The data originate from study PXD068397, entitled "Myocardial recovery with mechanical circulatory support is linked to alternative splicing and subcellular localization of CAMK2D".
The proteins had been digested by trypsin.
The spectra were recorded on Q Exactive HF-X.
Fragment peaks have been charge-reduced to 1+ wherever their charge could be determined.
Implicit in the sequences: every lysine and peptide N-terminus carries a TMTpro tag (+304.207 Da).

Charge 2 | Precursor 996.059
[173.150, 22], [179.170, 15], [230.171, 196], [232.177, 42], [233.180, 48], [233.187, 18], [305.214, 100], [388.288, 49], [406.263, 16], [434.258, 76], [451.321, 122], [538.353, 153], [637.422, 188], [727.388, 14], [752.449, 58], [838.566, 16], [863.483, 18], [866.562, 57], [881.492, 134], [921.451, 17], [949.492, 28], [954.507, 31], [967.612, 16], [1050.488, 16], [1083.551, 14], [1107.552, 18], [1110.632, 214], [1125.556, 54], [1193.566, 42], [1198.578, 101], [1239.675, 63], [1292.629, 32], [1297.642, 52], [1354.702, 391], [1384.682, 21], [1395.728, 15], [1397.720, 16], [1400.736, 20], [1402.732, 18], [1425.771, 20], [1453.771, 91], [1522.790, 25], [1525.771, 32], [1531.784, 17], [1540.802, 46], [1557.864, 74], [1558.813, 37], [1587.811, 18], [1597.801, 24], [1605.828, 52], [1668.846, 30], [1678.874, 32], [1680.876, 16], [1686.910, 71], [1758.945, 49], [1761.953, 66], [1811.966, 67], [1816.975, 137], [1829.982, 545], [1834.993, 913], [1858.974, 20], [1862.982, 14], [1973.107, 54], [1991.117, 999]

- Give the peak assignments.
  y1 +K at 451.321, y2 +S at 538.353, y3 +V at 637.422, y4 +D at 752.449, y5 +E at 881.492, y7 +ED at 1125.556, y8 +K at 1557.864, b1 +E at 434.258, b2 +K at 866.562, b4 +ED at 1110.632, b5 +E at 1239.675, b6 +D at 1354.702, b7 +V at 1453.771, b7++ at 727.388, b8 +S at 1540.802, y5-H2O at 863.483, y7-H2O at 1107.552, b8-H2O at 1522.790, a1 at 406.263, a2 at 838.566, a3 at 967.612, a7 at 1425.771, parent at 1991.117, cleaved tag at 305.214

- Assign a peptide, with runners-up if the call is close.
  EKEDEDVSK (confidence 99%)

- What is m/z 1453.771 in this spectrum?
  m/z 1453.771 is labelled b7, which refers to the first 7 residues (EKEDEDV), charge 1+.

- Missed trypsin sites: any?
  Yes, 1; the enzyme did not cut after K2.